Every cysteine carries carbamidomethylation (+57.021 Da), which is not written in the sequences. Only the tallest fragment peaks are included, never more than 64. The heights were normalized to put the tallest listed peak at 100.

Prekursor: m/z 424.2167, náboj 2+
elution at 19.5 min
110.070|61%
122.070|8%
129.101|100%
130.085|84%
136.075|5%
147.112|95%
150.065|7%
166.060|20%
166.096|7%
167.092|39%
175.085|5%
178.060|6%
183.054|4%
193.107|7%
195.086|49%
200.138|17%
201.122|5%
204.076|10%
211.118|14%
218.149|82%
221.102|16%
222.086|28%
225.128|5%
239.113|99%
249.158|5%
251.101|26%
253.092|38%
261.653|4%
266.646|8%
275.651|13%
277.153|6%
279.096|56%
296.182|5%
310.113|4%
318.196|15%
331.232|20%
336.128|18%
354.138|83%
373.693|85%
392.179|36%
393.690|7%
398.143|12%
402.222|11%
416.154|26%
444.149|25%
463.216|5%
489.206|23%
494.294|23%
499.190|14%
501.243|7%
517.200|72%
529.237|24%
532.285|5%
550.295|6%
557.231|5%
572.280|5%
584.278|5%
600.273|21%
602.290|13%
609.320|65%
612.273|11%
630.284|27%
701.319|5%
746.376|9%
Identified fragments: y1 +K at 147.11; y2 +A at 218.15; y3 +L at 331.23; y4 +Y at 494.29; y5 +D at 609.32; y6 +H at 746.38; y6²⁺ at 373.69; b2 +TH at 239.11; b3 +D at 354.14; b4 +Y at 517.20; b5 +L at 630.28; b6 +A at 701.32; y1-H2O at 129.10; y1-NH3 at 130.09; y2-H2O at 200.14; y2-NH3 at 201.12; b2-H2O at 221.10; b3-H2O at 336.13; b4-H2O at 499.19; b5-H2O at 612.27; a2 at 211.12; a4 at 489.21; a5 at 602.29; int(YL-CO) at 249.16; int(DY-CO) at 251.10; int(HD) at 253.09; int(YL) at 277.15; int(DY) at 279.10; int(DYL) at 392.18; int(HDY) at 416.15; int(DYLA) at 463.22; int(HDYL) at 529.24; imm. H at 110.07; imm. Y at 136.08
Ranking:
#1 THDYLAK (prob. 99%)
PTMs: none
Formula: C38H58N10O12
Monoisotopic mass: 846.4236 Da
Intensity explained: 78%
Protein: Candidate bifunctional acetylxylan esterase/feruloyl esterase Carbohydrate esterase family 1/carbohydrate esterase family 6 (Fjoh_3878, A5FD34)
Location: 503-509

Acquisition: The sample was prepared from Flavobacterium johnsoniae UW101. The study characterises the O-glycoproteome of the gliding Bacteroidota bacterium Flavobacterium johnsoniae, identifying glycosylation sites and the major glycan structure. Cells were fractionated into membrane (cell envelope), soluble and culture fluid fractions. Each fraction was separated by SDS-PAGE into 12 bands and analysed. Conditions of this sample: strain: UW101; material: soluble fraction; extract: SDS-PAGE gel bands, trypsin digest. The protease used was trypsin. For these measurements the instrument was Orbitrap Fusion Lumos.